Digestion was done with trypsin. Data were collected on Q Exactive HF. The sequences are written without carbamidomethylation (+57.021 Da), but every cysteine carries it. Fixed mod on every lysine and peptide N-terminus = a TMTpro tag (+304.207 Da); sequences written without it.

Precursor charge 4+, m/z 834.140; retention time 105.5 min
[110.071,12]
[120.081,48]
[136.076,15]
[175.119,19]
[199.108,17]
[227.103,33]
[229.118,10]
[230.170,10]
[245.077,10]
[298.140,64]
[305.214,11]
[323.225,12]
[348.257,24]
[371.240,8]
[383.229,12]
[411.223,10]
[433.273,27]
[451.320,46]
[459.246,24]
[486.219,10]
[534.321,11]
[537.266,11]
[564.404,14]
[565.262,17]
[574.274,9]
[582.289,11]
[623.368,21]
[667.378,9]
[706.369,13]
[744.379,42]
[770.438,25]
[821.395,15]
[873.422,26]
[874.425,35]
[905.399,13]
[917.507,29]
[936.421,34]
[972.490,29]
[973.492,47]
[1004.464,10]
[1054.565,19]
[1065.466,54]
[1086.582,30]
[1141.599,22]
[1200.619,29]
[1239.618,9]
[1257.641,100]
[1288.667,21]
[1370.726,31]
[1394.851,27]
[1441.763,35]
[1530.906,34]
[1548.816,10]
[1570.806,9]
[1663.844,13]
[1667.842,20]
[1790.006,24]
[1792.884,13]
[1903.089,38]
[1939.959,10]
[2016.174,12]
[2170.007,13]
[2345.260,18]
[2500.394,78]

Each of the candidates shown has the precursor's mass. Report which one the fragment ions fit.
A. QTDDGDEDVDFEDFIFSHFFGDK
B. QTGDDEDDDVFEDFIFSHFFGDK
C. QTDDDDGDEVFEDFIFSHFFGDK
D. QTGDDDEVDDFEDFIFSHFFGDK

Best fit: D
Series b and y, matched ions: 16 for A, 16 for B, 13 for C and 18 for D.

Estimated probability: 99%
Assignments: {"Imm-H": 110.071, "Imm-F": 120.081, "tag ion": 305.214, "b1": 433.273, "y1": 451.320, "b2": 534.321, "y3": 623.368, "b4": 706.369, "y4": 770.438, "b5": 821.395, "y5": 917.507, "b6": 936.421, "y6": 1054.565, "b7": 1065.466, "y7": 1141.599, "y8": 1288.667, "y10": 1548.816, "y11": 1663.844, "y12": 1792.884, "y13": 1939.959, "y15": 2170.007}